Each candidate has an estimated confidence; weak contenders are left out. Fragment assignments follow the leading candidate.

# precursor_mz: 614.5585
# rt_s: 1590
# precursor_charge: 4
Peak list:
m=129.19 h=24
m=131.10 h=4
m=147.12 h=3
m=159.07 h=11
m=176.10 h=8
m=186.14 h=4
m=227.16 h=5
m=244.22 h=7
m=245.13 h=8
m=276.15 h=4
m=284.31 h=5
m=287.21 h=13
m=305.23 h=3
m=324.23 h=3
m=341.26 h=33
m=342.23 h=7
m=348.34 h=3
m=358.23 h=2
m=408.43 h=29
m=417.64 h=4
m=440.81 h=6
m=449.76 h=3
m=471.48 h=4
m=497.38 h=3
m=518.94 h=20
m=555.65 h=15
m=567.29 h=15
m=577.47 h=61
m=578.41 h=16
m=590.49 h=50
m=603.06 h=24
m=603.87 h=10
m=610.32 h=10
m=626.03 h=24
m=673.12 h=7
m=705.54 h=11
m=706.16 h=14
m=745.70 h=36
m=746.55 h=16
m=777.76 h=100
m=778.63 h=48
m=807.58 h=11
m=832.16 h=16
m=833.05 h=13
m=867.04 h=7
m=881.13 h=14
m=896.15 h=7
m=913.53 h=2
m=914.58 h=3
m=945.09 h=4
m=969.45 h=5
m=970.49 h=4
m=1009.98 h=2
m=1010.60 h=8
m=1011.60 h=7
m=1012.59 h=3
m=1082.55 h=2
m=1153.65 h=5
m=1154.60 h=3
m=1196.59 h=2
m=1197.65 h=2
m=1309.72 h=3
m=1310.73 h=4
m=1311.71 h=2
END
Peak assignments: y1-H2O+ 129.19, y1+ 147.12, y2-NH3+ 227.16, y2+ 244.22, y5++ 284.31, y3-NH3+ 324.23, y3+ 341.26, y6++ 348.34, a4+ 358.23, y5+ 567.29, b11-H3PO4++ 577.47, prec-H3PO4++++ 590.49, y11++ 603.06, prec-H2O++++ 610.32, b12-H3PO4++ 626.03, b15++ 807.58, b16-H3PO4++ 832.16, b16++ 881.13, b17-H3PO4++ 896.15, y8+ 913.53, y9+ 1010.60, b11-H3PO4+ 1153.65, b11-H3PO4+ 13C 1154.60
Peptide matches: {"AASRDQLRDAS[Phospho]PPPAFKPEPPK": "80%", "AAS[Phospho]RDQLRDASPPPAFKPEPPK": "5%"}
Too few site-determining ions to place the modification firmly.

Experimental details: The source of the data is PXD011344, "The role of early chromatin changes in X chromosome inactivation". Organism of origin: Mus musculus. Recorded for this sample: strain: TX1072 female embryonic stem cell line or derived clone; material: embryonic stem cell nuclear extract; extract: anti-FLAG immunoprecipitation, on-bead digest. The proteins had been digested by trypsin. The fragmentation method was HCD, and the measurements were made on Orbitrap Fusion. Fragments were measured at unit resolution, so match them within 0.5 m/z.